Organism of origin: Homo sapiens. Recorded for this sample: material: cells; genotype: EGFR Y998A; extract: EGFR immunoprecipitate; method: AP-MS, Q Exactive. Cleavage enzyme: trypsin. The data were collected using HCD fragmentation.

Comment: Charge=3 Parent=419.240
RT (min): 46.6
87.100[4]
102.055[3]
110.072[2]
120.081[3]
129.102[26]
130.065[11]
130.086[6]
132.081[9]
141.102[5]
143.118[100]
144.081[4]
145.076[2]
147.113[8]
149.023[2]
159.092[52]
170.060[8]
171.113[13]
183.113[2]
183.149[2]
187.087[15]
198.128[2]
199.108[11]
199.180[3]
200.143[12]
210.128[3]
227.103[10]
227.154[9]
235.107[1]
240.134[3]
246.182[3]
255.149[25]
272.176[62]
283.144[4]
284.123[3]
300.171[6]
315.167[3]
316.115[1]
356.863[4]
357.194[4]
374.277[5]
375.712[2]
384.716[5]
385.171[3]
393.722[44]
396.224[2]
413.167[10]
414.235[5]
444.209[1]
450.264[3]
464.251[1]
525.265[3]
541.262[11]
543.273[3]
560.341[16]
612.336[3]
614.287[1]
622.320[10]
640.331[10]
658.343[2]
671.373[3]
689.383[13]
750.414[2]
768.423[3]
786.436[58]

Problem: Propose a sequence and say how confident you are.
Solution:
#1 GLWIPEGEKVK, very strong, 99%

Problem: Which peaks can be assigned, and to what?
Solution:
102.06	immonium E
129.10	y1-18
130.09	y1-17
143.12	a2
147.11	y1
159.09	immonium W
171.11	b2
199.11	PE-28 internal
227.10	PE internal
246.18	y2
272.18	LW-28 internal
284.12	PEG internal
300.17	LW internal
315.17	GEK internal
316.12	EGE internal
357.19	b3
374.28	y3
384.72	y7-18^2
393.72	y7^2
413.17	PEGE internal
414.24	GEKV internal
444.21	EGEK internal
450.26	y8^2
541.26	PEGEK internal
560.34	y5
640.33	PEGEKV internal
671.37	y6-18
689.38	y6
768.42	y7-18
786.44	y7

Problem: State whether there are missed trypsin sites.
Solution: The sequence shows 1: after K9.

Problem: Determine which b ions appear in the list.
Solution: b2 and b3.

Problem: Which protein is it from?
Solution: Epidermal growth factor receptor (EGFR, P00533), residues 729 to 739.

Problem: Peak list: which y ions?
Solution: y1, y2, y3, y5, y6, y7 and y8.